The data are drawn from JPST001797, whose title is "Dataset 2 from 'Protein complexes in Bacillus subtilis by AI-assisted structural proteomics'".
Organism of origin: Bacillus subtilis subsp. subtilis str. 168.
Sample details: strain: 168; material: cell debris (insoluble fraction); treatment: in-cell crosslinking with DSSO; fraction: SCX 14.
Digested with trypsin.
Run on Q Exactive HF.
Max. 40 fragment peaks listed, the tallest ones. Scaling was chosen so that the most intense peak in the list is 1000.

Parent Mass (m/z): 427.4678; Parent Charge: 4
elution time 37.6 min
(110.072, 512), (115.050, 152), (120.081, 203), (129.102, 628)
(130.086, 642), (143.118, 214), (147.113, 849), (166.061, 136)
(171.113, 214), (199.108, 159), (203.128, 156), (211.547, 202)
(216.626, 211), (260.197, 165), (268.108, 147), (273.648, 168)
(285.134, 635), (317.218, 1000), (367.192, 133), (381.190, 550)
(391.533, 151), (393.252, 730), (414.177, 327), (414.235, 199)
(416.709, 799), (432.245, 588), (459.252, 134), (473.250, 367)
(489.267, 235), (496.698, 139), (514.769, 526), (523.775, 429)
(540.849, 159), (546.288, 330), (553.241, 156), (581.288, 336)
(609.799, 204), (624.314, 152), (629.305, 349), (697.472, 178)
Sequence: FHEPLHALTDGGDGLK
P(correct): 99%
Could also be: none in contention
Formula: C76H115N21O24
Theoretical neutral mass: 1705.8424 Da
Mass error: -0.2 ppm
Intensity explained: 81%
Bonds covered: 13 of 15
From protein: Release factor glutamine methyltransferase (prmC, P45873)
Protein positions: 208-223
Protein's organism: Bacillus subtilis
Measured neutral mass: 1705.842 Da
Residues the ladder does not order: F1-H2, P4-L5
Annotation: 110.072: H immonium, 115.050: internal-GG, 120.081: F immonium, 129.102: y1-H2O+, 130.086: y1-NH3+, 143.118: internal-GL-CO, 147.113: y1+, 171.113: internal-GL, 216.626: y4++, 260.197: y2+, 273.648: y6++, 285.134: b2+, 317.218: y3+, 381.190: b6++, 414.177: b3+, 414.235: y4-H2O+, 416.709: b7++, 432.245: y4+, 473.250: b8++, 489.267: y5+, 514.769: b9-H2O++, 523.775: b9++, 546.288: y6+, 581.288: b10++, 609.799: b11++, 624.314: b5+, 629.305: b12-H2O++